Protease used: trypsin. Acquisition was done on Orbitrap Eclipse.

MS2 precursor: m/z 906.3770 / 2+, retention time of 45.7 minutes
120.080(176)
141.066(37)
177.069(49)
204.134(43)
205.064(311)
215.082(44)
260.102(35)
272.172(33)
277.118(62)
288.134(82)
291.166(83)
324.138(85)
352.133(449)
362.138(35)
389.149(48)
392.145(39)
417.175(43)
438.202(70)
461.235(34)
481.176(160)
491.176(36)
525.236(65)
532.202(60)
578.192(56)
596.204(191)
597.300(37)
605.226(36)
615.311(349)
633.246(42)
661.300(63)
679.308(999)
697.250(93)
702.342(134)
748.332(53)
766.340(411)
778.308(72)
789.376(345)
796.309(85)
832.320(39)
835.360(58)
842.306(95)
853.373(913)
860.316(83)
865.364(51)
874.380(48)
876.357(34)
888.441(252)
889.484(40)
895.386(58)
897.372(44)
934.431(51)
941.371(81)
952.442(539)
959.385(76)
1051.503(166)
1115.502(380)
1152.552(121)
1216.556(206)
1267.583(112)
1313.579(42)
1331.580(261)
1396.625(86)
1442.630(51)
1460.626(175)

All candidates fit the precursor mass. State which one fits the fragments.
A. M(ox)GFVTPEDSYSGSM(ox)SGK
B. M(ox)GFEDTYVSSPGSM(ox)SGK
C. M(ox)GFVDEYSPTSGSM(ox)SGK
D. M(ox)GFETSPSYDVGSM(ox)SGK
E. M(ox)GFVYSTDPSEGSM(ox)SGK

Candidate B. Totals of matched b and y ions: 7 for A, 19 for B, 7 for C, 9 for D and 8 for E.

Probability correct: 0.99
Annotated peaks:
* 679.308 = y7+
* 853.373 = y9+
* 952.442 = y10+
* 352.133 = b3+
* 766.340 = y8+
* 1115.502 = y11+
* 615.311 = y7-CH4SO+
* 789.376 = y9-CH4SO+
* 205.064 = b2+
* 1331.580 = y13+
* 888.441 = y10-CH4SO+
* 1216.556 = y12+
* 596.204 = b5+
* 120.080 = immonium F
* 1460.626 = y14+
* 1051.503 = y11-CH4SO+
* 481.176 = b4+
* 702.342 = y8-CH4SO+
* 1152.552 = y12-CH4SO+
* 1267.583 = y13-CH4SO+
* 842.306 = b7-H2O+
* 697.250 = b6+
* 1396.625 = y14-CH4SO+
* 324.138 = a3+
* 860.316 = b7+
* 291.166 = y3+
* 288.134 = b3-CH4SO+
* 941.371 = b8-H2O+
* 959.385 = b8+
* 438.202 = y4+
* 525.236 = y5+
* 661.300 = y7-H2O+
* 277.118 = internal-FE
* 532.202 = b5-CH4SO+
* 835.360 = y9-H2O+
* 895.386 = b8-CH4SO+
* 578.192 = b5-H2O+
* 748.332 = y8-H2O+
* 1442.630 = y14-H2O+
* 934.431 = y10-H2O+
* 177.069 = a2+
* 874.380 = precursor-CH4SO++
* 389.149 = internal-PGSM(ox)
* 897.372 = precursor-H2O++
* 204.134 = y2+
* 417.175 = b4-CH4SO+
* 1313.579 = y13-H2O+
* 392.145 = internal-FED
* 832.320 = a7+
* 141.066 = b2-CH4SO+
* 461.235 = y5-CH4SO+